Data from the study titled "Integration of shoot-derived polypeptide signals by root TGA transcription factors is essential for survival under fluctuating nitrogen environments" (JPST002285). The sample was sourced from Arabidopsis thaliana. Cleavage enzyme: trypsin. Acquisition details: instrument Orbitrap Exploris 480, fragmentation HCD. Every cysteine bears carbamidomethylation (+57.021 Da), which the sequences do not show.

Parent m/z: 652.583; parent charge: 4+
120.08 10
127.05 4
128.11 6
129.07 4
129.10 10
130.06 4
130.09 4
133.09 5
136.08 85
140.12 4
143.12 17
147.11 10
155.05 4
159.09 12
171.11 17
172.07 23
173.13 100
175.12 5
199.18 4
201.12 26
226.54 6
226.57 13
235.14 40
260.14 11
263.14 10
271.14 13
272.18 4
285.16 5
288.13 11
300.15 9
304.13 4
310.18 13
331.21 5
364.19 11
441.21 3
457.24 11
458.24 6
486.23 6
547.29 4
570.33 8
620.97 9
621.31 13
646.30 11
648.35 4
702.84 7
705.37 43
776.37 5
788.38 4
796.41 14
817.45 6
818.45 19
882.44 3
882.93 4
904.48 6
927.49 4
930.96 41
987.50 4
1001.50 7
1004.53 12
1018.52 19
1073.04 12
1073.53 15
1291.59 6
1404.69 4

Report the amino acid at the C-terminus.
Lysine, K.

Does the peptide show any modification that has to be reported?
Negative.

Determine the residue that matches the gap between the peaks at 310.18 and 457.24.
The distance between the peaks is 147.06, which fits the residue mass of phenylalanine (F), 147.07.

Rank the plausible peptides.
SIYVGNLPGDIREHEIEDIFYK, 99%

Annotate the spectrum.
| m/z | ion |
|---|---|
| 120.08 | imm. F |
| 129.10 | y1-H2O |
| 130.09 | y1-NH3 |
| 136.08 | imm. Y |
| 147.11 | y1 |
| 172.07 | internal GN |
| 173.13 | a2 |
| 201.12 | b2 |
| 235.14 | internal YV-CO |
| 263.14 | internal YV |
| 271.14 | internal VGN |
| 285.16 | internal GNL |
| 310.18 | y2 |
| 364.19 | b3 |
| 457.24 | y3 |
| 570.33 | y4 |
| 620.97 | y15^3+ |
| 621.31 | y15^3+ isotope |
| 796.41 | y12^2+ |
| 882.44 | y14^2+ |
| 882.93 | y14^2+ isotope |
| 927.49 | y7 |
| 930.96 | y15^2+ |
| 987.50 | y16^2+ |
| 1073.04 | y18^2+ |

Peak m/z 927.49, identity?
m/z 927.49 is labelled y7, which refers to the last 7 residues (IEDIFYK), charge 1+.

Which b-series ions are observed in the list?
b2 and b3.